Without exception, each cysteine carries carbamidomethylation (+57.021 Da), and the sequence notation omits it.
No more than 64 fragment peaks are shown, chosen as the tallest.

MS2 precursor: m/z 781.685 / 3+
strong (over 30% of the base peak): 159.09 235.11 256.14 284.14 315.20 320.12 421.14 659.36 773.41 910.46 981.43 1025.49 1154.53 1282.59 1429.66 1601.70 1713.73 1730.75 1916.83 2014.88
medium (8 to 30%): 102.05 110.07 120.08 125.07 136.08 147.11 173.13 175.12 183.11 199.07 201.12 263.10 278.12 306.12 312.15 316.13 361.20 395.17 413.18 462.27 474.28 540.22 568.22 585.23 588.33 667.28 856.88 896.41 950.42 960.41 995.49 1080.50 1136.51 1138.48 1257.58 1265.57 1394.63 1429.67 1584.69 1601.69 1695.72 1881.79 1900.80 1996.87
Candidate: LSEPWEGDFQEDHNANLWR
Est. probability: 0.99
Other possibilities: n/a
Calculated mass: 2342.0352 Da
Intensity explained: 68%
Bonds covered: 15 of 18
Observed mass: 2342.033 Da
Residues whose order the peaks leave open: L1-S2, E3-P4, G7-D8
What each peak is:
- 175.12: y1
- 361.20: y2
- 474.28: y3
- 588.33: y4
- 659.36: y5
- 773.41: y6
- 910.46: y7
- 1025.49: y8
- 1154.53: y9
- 1282.59: y10
- 1429.66: y11
- 1601.70: y13
- 1730.75: y14
- 1916.83: y15
- 201.12: b2
- 1265.57: y10-NH3
- 1584.69: y13-NH3
- 1713.73: y14-NH3
- 856.88: y14-H2O++
- 1996.87: y16-NH3
- 183.11: b2-H2O
- 312.15: b3-H2O
- 173.13: a2
- 235.11: internal DF-CO
- 256.14: internal PW-CO
- 263.10: internal DF
- 284.14: internal PW
- 316.13: internal WE
- 320.12: internal GDF
- 395.17: internal EPW-H2O
- 413.18: internal EPW
- 585.23: internal PWEGD
- 102.05: immonium E
- 110.07: immonium H
- 120.08: immonium F
- 159.09: immonium W

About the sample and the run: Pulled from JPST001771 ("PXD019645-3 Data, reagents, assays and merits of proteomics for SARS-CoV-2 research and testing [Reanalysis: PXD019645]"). Sample details: material: cells. The proteins were cleaved with trypsin. Data acquired on Orbitrap Fusion Lumos.